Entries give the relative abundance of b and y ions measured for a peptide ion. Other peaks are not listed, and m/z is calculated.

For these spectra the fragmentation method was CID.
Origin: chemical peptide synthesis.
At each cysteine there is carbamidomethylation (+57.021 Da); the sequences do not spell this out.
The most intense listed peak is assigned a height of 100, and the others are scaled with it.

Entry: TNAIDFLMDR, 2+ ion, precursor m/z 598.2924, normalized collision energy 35
175.119	1	y1
216.098	20	b2
287.135	33	b3
290.146	7	y2
400.219	19	b4
421.186	21	y3
490.747	3	y8²⁺
515.246	12	b5
534.270	17	y4
547.769	3	y9²⁺
662.314	5	b6
681.339	24	y5
775.398	9	b7
796.366	100	y6
906.439	4	b8
909.450	40	y7
980.487	47	y8
1021.466	3	b9

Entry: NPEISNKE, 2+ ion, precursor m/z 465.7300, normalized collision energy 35
148.060	14	y1
212.103	20	b2
276.155	8	y2
341.146	24	b3
360.182	4	y6²⁺
390.198	10	y3
392.203	10	b7²⁺
408.709	100	y7²⁺
454.230	29	b4
477.230	55	y4
541.262	6	b5
590.314	35	y5
719.357	18	y6
783.400	22	b7
816.410	2	y7

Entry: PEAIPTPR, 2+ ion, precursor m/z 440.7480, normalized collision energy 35
175.119	1	y1
227.103	19	b2
272.172	1	y2
298.140	29	b3
373.219	2	y3
411.224	39	b4
470.272	100	y4
583.356	10	y5
654.393	39	y6
783.436	5	y7

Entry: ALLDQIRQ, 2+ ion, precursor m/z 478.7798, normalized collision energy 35
147.076	17	y1
185.128	60	b2
272.664	1	y4²⁺
298.213	28	b3
303.178	81	y2
330.177	2	y5²⁺
386.719	95	y6²⁺
405.745	17	b7²⁺
413.239	59	b4
416.262	40	y3
443.261	20	y7²⁺
541.298	14	b5
544.320	34	y4
654.382	39	b6
659.347	74	y5
772.431	100	y6
810.483	69	b7

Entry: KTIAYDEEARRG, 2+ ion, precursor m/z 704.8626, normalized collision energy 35
230.150	5	b2
232.140	2	y2
343.234	2	b3
359.186	4	y6²⁺
388.242	2	y3
414.271	6	b4
459.279	22	y4
498.231	2	y8²⁺
533.749	10	y9²⁺
577.334	5	b5
588.321	15	y5
589.296	5	b10²⁺
590.291	15	y10²⁺
640.815	25	y11²⁺
667.347	46	b11²⁺
692.361	100	b6
717.364	68	y6
821.404	9	b7
832.391	6	y7
950.447	15	b8
995.454	7	y8
1021.484	1	b9
1066.491	5	y9
1177.585	4	b10
1179.575	4	y10
1280.623	3	y11

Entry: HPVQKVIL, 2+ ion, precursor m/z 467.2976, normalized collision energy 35
235.119	36	b2
245.186	20	y2
295.674	4	b5²⁺
345.208	12	b6²⁺
398.768	100	y7²⁺
401.750	100	b7²⁺
590.341	12	b5
600.408	8	y5
689.409	12	b6
699.476	24	y6
796.529	32	y7

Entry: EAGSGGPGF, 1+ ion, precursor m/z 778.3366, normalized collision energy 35
223.108	1	y2
320.160	100	y3
377.182	39	y4
402.162	3	b5
434.203	32	y5
459.183	15	b6
521.235	18	y6
556.236	3	b7
578.257	97	y7
613.258	55	b8

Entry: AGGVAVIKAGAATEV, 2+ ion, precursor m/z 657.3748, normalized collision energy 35
247.129	3	y2
285.156	12	b4
348.177	9	y3
356.193	23	b5
373.706	2	y8²⁺
384.242	3	b9²⁺
412.753	3	b10²⁺
419.214	6	y4
430.248	2	y9²⁺
455.261	53	b6
483.790	4	b12²⁺
490.251	8	y5
534.314	6	b13²⁺
547.272	6	y6
564.835	2	y12²⁺
568.345	48	b7
593.346	2	y13²⁺
598.835	61	b14²⁺
618.309	18	y7
696.440	10	b8
746.404	56	y8
767.477	11	b9
824.499	20	b10
859.488	100	y9
895.536	20	b11
958.557	39	y10
966.573	23	b12
1029.594	43	y11
1067.621	21	b13